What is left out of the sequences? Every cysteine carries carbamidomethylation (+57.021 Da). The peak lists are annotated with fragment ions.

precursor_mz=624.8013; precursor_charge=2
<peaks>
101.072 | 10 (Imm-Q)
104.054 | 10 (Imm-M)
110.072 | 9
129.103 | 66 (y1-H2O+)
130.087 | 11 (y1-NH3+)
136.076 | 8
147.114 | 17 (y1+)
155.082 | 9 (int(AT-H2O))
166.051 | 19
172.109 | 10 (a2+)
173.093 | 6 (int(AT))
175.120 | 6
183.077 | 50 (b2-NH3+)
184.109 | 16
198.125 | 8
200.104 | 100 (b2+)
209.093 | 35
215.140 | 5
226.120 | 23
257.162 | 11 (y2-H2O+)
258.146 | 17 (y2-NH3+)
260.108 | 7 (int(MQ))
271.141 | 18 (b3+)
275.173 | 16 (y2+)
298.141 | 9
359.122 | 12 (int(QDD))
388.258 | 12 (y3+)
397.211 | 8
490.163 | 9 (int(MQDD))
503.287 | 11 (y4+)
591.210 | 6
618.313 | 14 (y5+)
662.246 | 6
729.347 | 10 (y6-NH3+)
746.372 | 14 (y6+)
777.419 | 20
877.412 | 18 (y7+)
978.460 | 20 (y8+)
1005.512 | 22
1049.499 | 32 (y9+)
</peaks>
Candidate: AQATMQDDIQK
Certainty: secure, 99%
Competing matches: n/a
Mods: none; Formula: C50H85N15O20S; Precursor mass error: +5.2 ppm; Share of listed intensity explained: 72%; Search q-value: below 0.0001; From protein: Large ribosomal subunit protein uL29m (MRPL4, Q59RP7); Location: 152-162; Taxon: Candida albicans; Measured neutral mass: 1247.588 Da; Stretches of unproven order: A1-Q2

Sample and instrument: The sample derives from Candida albicans. Sample conditions: material: isolated mitochondria; extract: FASP trypsin digest. Protease: trypsin. MS instrument: LTQ Orbitrap Elite | fragmentation: HCD.